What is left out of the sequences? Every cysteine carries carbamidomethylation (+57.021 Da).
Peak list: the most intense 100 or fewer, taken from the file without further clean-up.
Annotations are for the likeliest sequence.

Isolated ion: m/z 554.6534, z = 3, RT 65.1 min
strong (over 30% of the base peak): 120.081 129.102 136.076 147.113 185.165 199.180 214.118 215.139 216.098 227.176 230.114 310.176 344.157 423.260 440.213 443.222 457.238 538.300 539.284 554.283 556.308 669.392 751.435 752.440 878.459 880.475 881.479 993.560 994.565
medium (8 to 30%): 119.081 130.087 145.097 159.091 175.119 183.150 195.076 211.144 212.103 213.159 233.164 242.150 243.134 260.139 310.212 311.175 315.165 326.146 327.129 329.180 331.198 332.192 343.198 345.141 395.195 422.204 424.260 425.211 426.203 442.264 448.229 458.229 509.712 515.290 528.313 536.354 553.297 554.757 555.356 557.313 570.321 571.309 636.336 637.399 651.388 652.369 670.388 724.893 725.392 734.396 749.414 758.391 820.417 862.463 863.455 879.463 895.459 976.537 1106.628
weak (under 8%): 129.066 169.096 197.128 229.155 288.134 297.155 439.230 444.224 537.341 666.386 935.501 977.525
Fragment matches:
129.102,y(1)-H2O
130.087,y(1)-NH3
136.076,immonium Y
147.113,y(1)
197.128,TL-H2O internal
199.180,IL-CO internal
212.103,TQ-H2O internal
214.118,b(2)
215.139,TL internal
216.098,NT internal
227.176,IL internal
230.114,TQ internal
242.150,QI internal
243.134,LE internal
297.155,b(3)-H2O
310.176,y(2)
315.165,b(3)
326.146,NTQ-H2O internal
327.129,ENT-H2O internal
329.180,NTL internal
343.198,TQI internal
344.157,NTQ internal
345.141,ENT internal
423.260,y(3)
424.260,y(3) 13C
425.211,b(4)-H2O
426.203,b(4)-NH3
442.264,NTLL internal
443.222,b(4)
444.224,b(4) 13C
457.238,NTQI internal
528.313,a(5)
538.300,b(5)-H2O
539.284,b(5)-NH3
556.308,b(5)
557.313,b(5) 13C
637.399,y(5)
651.388,b(6)-H2O
652.369,b(6)-NH3
669.392,b(6)
751.435,y(6)
752.440,y(6) 13C
862.463,y(7)-H2O
863.455,y(7)-NH3
880.475,y(7)
881.479,y(7) 13C
976.537,y(8)-NH3
993.560,y(8)
994.565,y(8) 13C
Peptide call: VNTQILLENTLLYK
Match confidence: very high, 99%
Mods: none; Molecular formula: C76H128N18O23; Calculated mass: 1660.9400 Da; Mass error: -1.0 ppm; Cleavages seen: 11 of 13; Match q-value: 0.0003; From protein: Uncharacterized protein (PSYICH_LOCUS4384, A0A9P0CR35); Position in protein: 1070-1083; Residues the ladder does not order: V1-N2, T10-L11

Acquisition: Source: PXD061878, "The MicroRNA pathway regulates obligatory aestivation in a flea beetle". The biological source of the sample is Psylliodes chrysocephalus. Experimental condition: material: whole body, adult females (pool of 4). Cleavage enzyme: trypsin. Setup: Q Exactive, HCD.